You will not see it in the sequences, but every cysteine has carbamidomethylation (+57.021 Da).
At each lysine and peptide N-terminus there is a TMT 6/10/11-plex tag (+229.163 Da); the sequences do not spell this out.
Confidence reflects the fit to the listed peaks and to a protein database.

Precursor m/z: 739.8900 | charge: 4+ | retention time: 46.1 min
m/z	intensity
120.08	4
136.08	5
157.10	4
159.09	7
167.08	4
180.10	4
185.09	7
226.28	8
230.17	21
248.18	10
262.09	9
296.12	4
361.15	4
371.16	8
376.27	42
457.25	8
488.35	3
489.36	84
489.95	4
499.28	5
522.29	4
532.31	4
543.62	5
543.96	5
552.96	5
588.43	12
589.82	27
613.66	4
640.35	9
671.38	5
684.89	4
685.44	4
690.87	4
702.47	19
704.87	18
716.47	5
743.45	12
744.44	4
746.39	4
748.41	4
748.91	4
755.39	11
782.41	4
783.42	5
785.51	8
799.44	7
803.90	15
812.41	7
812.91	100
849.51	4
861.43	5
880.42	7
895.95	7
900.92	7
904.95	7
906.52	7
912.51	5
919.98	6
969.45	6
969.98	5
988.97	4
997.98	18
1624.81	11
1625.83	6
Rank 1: EKPSYDTETDPSEGLM(ox)NVLK 0.99
Calculated mass: 2955.5356 Da; Precursor mass error: -1.6 ppm; Stretches of unproven order: E1-K2, P3-Y5, E13-G14
Annotation: 812.91 b10^2, 489.36 y2, 376.27 y1, 589.82 b6^2, 230.17 intact tag, 702.47 y4, 997.98 b14^2, 704.87 b8^2, 803.90 b10-H2O^2, 588.43 y3, 1624.81 b10, 755.39 b9^2, 262.09 internal M(ox)N, 640.35 b7^2, 371.16 internal PSEG, 785.51 y5-CH4SO, 185.09 internal PS, 904.95 b12^2, 895.95 b12-H2O^2, 716.47 b2, 136.08 imm. Y, 861.43 b11^2, 746.39 b9-H2O^2, 167.08 internal PS-H2O, 988.97 b14-H2O^2, 532.31 b5^2, 849.51 y5, 361.15 internal M(ox)NV, 685.44 y4-NH3, 157.10 internal PS-CO

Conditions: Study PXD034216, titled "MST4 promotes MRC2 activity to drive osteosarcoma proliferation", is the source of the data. The sample was taken from Homo sapiens. Sample details: strain: SaOS-2; material: osteosarcoma cells; tmt mix: MST4 overexpression and empty vector control, three replicates each. Enzymatic digestion was performed using trypsin. Fragment spectra were generated by HCD and measured on Orbitrap Fusion.